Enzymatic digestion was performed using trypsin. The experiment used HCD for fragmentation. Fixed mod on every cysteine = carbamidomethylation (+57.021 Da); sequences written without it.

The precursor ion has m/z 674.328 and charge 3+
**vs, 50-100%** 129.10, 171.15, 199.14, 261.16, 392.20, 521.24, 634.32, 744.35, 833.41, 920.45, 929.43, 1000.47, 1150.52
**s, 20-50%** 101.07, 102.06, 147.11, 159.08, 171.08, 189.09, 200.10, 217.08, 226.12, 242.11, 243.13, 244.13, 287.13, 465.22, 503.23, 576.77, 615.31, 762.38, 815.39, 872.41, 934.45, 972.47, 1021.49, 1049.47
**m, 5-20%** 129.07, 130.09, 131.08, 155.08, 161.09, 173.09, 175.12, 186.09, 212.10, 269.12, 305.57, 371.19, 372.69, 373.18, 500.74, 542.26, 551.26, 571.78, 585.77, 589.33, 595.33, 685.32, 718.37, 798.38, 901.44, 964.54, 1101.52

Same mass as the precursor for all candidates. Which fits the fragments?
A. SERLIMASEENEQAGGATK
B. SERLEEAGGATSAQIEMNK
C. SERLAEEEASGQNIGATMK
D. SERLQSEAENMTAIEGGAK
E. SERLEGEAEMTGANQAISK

B
Ion matches (b and y): 3 for A, 21 for B, 5 for C, 4 for D and 5 for E.

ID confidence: very strong
Assigned peaks:
* 101.07 = imm. Q
* 102.06 = imm. E
* 129.07 = int AG
* 129.10 = y1-H2O+
* 130.09 = y1-NH3+
* 131.08 = y2++
* 147.11 = y1+
* 155.08 = int AT-H2O
* 159.08 = int SA
* 173.09 = int AT
* 186.09 = int AGG
* 189.09 = a2+
* 200.10 = int AQ
* 217.08 = b2+
* 243.13 = int LE
* 244.13 = y2-NH3+
* 261.16 = y2+
* 269.12 = int SAQ-H2O
* 287.13 = int SAQ
* 371.19 = int QIE
* 372.69 = y6-H2O++
* 373.18 = b3+
* 392.20 = y3+
* 465.22 = b9++
* 500.74 = b10++
* 503.23 = y4-H2O+
* 521.24 = y4+
* 542.26 = b11-H2O++
* 551.26 = b11++
* 585.77 = b12-H2O++
* 615.31 = b5+
* 634.32 = y5+
* 685.32 = b14-H2O++
* 744.35 = b6+
* 762.38 = y6+
* 815.39 = b7+
* 833.41 = y7+
* 872.41 = b8+
* 901.44 = a9+
* 920.45 = y8+
* 929.43 = b9+
* 972.47 = a10+
* 1000.47 = b10+
* 1101.52 = b11+